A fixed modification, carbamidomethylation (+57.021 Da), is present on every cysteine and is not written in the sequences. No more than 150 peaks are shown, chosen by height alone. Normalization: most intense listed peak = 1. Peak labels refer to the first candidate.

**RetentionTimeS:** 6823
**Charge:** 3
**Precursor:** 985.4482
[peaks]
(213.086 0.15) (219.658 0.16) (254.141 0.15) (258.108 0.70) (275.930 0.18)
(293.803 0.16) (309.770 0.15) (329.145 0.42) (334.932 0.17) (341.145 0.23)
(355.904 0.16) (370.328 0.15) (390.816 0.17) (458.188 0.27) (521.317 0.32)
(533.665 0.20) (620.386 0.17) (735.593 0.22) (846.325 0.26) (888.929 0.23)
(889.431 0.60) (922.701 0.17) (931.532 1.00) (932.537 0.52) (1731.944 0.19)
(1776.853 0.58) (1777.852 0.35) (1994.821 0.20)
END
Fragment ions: internal DP 213.086; b3 258.108; b4 329.145; internal PQD 341.145; b5 458.188; y4 521.317; y5 620.386; y15++ 888.929; y8 931.532; y8 isotope 932.537; y15 1776.853; y15 isotope 1777.852
Peptide matches:
  DAAAEYDELAEPQDFQDDPDVVAFRK - probable, 90%
Modifications: none; Formula: C129H188N32O48; Error: -0.9 ppm; Backbone bonds with an ion: 7 of 25; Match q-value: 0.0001; From protein: Dynactin subunit 4 (DCTN4, A0A671U0D3); Protein positions: 378-403; Species: Sparus aurata; Measured neutral mass: 2953.323 Da; Stretches of unproven order: D1-A3, Y6-E11, P12-D18, P19-V21, A23-K26

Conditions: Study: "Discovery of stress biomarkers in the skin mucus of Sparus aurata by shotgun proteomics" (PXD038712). Organism of origin: Sparus aurata. Sample conditions: material: skin mucus; treatment: hypoxia. Protease used: trypsin. Tandem mass spectra were obtained on Q Exactive.